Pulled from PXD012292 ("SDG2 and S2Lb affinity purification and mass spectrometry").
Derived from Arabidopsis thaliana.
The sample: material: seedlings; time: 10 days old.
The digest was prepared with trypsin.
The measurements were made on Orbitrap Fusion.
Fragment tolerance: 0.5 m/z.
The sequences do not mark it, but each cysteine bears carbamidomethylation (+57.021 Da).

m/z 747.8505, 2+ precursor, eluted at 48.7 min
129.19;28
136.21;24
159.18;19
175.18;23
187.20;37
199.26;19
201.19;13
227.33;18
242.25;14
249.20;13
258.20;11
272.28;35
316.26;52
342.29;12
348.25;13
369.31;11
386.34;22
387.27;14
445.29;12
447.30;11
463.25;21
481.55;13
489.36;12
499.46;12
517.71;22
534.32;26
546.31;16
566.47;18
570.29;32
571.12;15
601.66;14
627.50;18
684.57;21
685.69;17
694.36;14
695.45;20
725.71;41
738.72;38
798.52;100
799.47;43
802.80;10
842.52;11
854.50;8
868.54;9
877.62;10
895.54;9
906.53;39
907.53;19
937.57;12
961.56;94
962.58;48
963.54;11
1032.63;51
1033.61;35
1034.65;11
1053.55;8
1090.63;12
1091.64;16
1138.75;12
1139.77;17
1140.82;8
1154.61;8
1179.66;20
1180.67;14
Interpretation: DAEFAYGGGQINPR
Confidence: high
Molecular formula: C65H95N19O22; Monoisotopic mass: 1493.6899 Da; Precursor mass error: -2.3 ppm; Bonds covered: 11 of 13; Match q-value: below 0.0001; Precursor neutral mass: 1493.686 Da
Marked peaks: {"Y immonium": 136.21, "a2": 159.18, "y1": 175.18, "b2": 187.20, "y2": 272.28, "b3": 316.26, "y3-NH3": 369.31, "y3": 386.34, "b4-H2O": 445.29, "b4": 463.25, "y9++": 481.55, "y4": 499.46, "b5": 534.32, "y5": 627.50, "y6": 684.57, "prec-H2O++": 738.72, "y8": 798.52, "y8 M+1": 799.47, "b9": 868.54, "y9": 961.56, "y9 M+1": 962.58, "y10": 1032.63, "y10 M+1": 1033.61, "b11-H2O": 1091.64, "y11": 1179.66, "y11 M+1": 1180.67}